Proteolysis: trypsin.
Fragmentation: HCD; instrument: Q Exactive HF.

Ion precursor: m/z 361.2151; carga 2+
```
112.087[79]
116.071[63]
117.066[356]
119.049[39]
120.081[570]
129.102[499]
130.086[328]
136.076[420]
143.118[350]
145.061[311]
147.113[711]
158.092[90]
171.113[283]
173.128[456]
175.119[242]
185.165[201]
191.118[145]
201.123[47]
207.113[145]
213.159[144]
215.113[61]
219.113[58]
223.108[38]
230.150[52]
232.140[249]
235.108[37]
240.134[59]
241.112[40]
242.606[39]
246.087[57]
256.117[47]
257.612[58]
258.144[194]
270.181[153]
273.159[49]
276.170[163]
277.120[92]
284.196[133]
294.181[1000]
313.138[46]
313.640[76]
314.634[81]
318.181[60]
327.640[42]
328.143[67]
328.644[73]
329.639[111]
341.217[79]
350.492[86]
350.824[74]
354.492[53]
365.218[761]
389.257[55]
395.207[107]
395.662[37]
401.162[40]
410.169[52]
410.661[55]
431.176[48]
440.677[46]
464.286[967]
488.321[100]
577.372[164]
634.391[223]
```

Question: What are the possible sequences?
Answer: {"SGIVAFK": "secure, 99%"}

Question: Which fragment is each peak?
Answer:
| m/z | ion |
|---|---|
| 294.181 | y2 |
| 464.286 | y4 |
| 365.218 | y3 |
| 147.113 | y1 |
| 120.081 | immonium F |
| 129.102 | y1-H2O |
| 117.066 | a2 |
| 143.118 | internal-GI-CO |
| 130.086 | y1-NH3 |
| 145.061 | b2 |
| 171.113 | internal-GI |
| 634.391 | y6 |
| 185.165 | internal-IV-CO |
| 258.144 | b3 |
| 577.372 | y5 |
| 276.170 | y2-H2O |
| 270.181 | internal-GIV |
| 191.118 | internal-AF-CO |
| 213.159 | internal-IV |
| 284.196 | internal-IVA |
| 341.217 | internal-GIVA |
| 318.181 | internal-VAF |
| 240.134 | b3-H2O |
| 219.113 | internal-AF |
| 230.150 | a3 |

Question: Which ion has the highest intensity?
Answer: The ion observed at m/z 294.181 is y2. It represents the last 2 residues (FK), charge 1+.

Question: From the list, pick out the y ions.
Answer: y1, y2, y3, y4, y5 and y6.